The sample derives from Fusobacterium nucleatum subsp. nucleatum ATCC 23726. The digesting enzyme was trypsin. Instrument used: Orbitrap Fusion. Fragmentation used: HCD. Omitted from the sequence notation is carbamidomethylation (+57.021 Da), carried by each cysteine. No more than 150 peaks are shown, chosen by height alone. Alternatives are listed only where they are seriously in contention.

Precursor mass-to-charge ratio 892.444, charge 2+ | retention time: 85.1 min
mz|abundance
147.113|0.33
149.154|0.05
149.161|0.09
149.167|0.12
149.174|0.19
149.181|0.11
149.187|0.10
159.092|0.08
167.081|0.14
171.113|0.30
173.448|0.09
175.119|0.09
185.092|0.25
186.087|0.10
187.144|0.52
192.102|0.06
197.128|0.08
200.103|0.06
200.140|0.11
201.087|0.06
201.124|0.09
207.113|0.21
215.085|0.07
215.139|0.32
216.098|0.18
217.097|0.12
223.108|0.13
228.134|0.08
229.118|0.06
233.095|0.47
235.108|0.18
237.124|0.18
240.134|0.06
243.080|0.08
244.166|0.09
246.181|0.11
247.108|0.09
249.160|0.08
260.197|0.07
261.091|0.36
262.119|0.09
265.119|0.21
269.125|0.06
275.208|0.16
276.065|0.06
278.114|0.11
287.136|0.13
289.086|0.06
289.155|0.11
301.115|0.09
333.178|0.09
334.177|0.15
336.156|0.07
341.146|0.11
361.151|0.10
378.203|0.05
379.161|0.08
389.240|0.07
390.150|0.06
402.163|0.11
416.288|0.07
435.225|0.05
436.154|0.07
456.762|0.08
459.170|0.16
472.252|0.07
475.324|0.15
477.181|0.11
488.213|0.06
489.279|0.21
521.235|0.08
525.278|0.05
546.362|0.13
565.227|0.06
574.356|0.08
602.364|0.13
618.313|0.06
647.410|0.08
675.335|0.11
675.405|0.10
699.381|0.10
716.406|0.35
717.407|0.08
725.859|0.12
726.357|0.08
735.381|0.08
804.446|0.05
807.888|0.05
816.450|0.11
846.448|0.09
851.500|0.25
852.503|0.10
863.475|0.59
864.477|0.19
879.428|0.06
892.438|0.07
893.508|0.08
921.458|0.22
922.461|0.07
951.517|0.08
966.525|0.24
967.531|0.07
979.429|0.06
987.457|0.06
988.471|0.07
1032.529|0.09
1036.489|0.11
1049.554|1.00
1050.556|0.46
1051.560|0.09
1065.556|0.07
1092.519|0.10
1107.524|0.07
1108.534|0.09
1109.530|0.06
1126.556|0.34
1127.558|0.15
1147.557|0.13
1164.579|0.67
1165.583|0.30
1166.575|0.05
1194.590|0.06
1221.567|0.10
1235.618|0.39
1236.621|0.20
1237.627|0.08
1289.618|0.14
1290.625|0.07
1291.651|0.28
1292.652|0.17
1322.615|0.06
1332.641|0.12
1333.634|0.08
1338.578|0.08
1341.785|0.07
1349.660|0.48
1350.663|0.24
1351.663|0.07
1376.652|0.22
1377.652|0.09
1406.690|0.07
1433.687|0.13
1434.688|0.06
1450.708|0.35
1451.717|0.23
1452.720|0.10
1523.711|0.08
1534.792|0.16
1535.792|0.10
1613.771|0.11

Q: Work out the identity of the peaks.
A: {"147.113": "y1", "159.092": "imm(W)", "171.113": "b2", "269.125": "int. TNA-H2O", "287.136": "int. TNA", "301.115": "int. NAD", "333.178": "y3", "334.177": "b3", "336.156": "int. AYT", "361.151": "int. YTN-H2O", "379.161": "int. YTN", "402.163": "int. TNAD", "435.225": "b4", "472.252": "y4-NH3", "489.279": "y4", "525.278": "y8^2+", "602.364": "y5", "618.313": "y10^2+", "675.335": "y11^2+", "699.381": "y6-NH3", "716.406": "y6", "717.407": "y6 M+1", "725.859": "y12^2+", "726.357": "y12^2+ M+1", "846.448": "y7-NH3", "863.475": "y7", "864.477": "y7 M+1", "892.438": "precursor^2+", "1032.529": "y8-NH3", "1049.554": "y8", "1050.556": "y8 M+1", "1051.560": "y8 M+2", "1147.557": "y9-NH3", "1164.579": "y9", "1165.583": "y9 M+1", "1235.618": "y10", "1236.621": "y10 M+1", "1237.627": "y10 M+2", "1332.641": "y11-NH3", "1333.634": "y11-NH3 M+1", "1349.660": "y11", "1350.663": "y11 M+1", "1351.663": "y11 M+2", "1433.687": "b12-H2O", "1434.688": "b12-H2O M+1", "1450.708": "y12", "1451.717": "y12 M+1", "1452.720": "y12 M+2", "1613.771": "y13"}

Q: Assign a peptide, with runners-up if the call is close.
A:
1. VAYTNADWFNIRGEK | firm

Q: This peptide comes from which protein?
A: Autotransporter beta-domain protein (HMPREF0397_1283, D5RDJ8), residues 2309 to 2323.

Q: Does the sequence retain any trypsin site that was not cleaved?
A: 1: after R12.